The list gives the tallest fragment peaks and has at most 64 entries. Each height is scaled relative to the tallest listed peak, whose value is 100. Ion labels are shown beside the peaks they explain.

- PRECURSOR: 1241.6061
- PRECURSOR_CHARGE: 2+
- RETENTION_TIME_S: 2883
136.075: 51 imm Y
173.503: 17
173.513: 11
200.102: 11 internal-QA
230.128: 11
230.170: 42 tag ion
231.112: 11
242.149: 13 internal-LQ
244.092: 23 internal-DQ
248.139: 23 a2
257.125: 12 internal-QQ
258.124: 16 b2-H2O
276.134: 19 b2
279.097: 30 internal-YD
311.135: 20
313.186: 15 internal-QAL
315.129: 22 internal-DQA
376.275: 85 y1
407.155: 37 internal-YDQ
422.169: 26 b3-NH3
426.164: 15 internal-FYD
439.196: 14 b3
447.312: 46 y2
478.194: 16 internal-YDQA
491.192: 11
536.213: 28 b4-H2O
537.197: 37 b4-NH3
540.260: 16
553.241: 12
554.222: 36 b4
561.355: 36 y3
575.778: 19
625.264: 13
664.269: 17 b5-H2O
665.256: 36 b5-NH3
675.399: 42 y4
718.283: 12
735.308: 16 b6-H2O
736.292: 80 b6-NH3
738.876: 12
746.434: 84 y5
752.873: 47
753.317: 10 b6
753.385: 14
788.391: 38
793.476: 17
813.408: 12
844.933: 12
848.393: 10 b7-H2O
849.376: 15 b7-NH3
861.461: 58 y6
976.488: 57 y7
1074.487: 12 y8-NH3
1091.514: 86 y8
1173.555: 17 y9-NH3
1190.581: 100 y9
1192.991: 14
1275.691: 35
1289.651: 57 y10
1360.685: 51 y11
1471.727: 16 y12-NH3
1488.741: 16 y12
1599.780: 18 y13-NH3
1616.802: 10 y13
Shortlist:
1. QFYDQALQQAVVDDDANNAK(tmt) (99%)
Theoretical neutral mass: 2481.1975 Da
Precursor mass error: +0.1 ppm
Cleavages seen: 17 of 19
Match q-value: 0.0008
Taxon: Homo sapiens
Observed mass: 2481.198 Da
Order not fixed by the main ion series: Q1-F2, Q5-A6

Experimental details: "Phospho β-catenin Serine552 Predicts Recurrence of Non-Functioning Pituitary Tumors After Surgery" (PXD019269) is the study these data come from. Taxon: Homo sapiens. Sample details: material: pituitary tumour tissue; clinical group: non-functioning pituitary tumour; extract: TiO2 phosphopeptide enrichment; tmt channels: non-invasive/non-recurrent (126), invasive (127, 129), recurrent (130); fraction: bRPLC fraction 5. The proteins had been digested by trypsin. Instrument = LTQ Orbitrap; fragmentation = HCD.